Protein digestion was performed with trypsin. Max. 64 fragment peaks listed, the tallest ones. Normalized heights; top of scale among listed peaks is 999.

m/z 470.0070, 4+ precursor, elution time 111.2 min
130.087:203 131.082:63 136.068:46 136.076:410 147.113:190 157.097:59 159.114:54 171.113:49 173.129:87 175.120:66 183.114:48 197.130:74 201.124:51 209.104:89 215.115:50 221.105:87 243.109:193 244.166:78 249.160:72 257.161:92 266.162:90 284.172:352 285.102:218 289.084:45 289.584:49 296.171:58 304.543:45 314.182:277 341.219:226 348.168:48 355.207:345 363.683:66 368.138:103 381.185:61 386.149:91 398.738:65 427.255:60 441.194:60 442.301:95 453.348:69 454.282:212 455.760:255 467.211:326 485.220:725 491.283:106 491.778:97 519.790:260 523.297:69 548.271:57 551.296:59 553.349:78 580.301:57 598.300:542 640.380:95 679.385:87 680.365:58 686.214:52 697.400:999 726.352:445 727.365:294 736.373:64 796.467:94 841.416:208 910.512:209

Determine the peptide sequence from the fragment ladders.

Given a precursor m/z of 470.0070 and a charge of 4+, the neutral mass equals 1875.999 Da.

The y series goes from the C-terminus, and its starting value is water plus a proton (19.018):
y1 147.113: +128.095 = K
y2 284.172: +137.059 = H
y3 355.207: +71.035 = A
y4 454.282: +99.075 = V
y5 553.349: +99.067 = V
y6 640.380: +87.031 = S
y7 697.400: +57.020 = G
y8 796.467: +99.067 = V
y ion 910.512: +114.045 = maybe N, or G + G
Taking the last y ion from MH+ leaves 966.49 = a gap, left open

b series, read from the N-terminus, starting from a proton (1.007):
b2 285.102: +284.095 = a gap consistent with H + M(+15.99)
b3 386.149: +101.047 = T
b4 485.220: +99.071 = V
b5 598.300: +113.080 = L/I
b6 726.352: +128.052 = Q

Across the two ladders, b 726.352 to the complement of y 910.512: 241.15 = a gap consistent with L/I + Q

Partial sequence: {284.095}TVLQ{241.15}{114.045}VGSVVAHK. L stands for leucine or isoleucine, which have the same mass.

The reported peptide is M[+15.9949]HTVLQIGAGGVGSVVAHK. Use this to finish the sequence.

Gap 284.095 -> M[+15.9949]H (284.094)
Gap 241.15 -> IGA (241.143)
Gap 114.045 -> GG (114.043)
The peptide's calculated mass is 1875.999 Da.

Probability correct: 99%
Annotation:
130.087  y1-NH3
147.113  y1
157.097  int(GV)
171.113  int(IG)
173.129  int(TV-CO)
183.114  int(TV-H2O)
201.124  int(TV)
209.104  int(AH)
221.105  b2-CH4SO
243.109  b4++
266.162  y8+++
284.172  y2
285.102  b2
341.219  int(VLQ)
355.207  y3
363.683  b6++
368.138  b3-H2O
386.149  b3
398.738  y8++
427.255  y9++
454.282  y4
455.760  y10++
467.211  b4-H2O
485.220  b4
491.283  y11++
519.790  y12++
553.349  y5
580.301  b5-H2O
598.300  b5
640.380  y6
679.385  y7-H2O
680.365  y7-NH3
697.400  y7
726.352  b6
796.467  y8
910.512  y10